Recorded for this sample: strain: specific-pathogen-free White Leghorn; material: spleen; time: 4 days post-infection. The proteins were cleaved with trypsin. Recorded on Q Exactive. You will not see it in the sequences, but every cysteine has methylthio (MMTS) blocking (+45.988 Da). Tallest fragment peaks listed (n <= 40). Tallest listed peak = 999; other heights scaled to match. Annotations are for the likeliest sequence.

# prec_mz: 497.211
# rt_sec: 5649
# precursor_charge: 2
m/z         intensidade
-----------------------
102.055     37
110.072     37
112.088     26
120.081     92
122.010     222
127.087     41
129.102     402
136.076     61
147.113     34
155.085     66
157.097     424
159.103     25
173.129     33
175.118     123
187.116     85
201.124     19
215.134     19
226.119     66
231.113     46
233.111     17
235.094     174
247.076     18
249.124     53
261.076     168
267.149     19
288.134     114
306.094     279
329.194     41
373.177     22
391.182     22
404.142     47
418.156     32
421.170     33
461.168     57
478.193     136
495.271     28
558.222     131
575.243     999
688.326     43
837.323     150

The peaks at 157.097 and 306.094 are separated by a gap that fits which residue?
The spacing comes out at 148.997. That corresponds to cysteine (C) with methylthio (MMTS) blocking, residue mass 148.997.

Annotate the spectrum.
  575.243 y(5)
  157.097 b(2)
  129.102 a(2)
  306.094 b(3)
  837.323 y(7)
  478.193 y(4)
  558.222 y(5)-NH3
  175.118 y(1)
  461.168 y(4)-NH3
  404.142 y(3)-NH3
  688.326 y(6)
  421.170 y(3)
  112.088 imm R-NH3

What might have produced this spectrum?
GVCIPGPCR
Conf.: 0.99